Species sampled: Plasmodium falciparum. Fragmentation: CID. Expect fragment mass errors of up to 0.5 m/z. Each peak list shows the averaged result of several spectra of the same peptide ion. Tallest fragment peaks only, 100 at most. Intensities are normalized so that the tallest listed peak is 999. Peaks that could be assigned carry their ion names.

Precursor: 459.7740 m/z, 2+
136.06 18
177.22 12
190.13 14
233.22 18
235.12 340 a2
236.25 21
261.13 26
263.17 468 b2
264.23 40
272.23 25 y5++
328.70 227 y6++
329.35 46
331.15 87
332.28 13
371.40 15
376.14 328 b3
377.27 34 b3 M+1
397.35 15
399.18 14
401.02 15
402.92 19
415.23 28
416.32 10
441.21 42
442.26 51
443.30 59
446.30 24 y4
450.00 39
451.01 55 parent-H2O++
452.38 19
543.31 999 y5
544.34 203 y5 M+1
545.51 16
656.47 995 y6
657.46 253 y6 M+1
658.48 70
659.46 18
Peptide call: YVLPSALR (highly likely)
Mods: none
Bond coverage: 3 of 7
Residues the ladder does not order: Y1-V2, S5-R8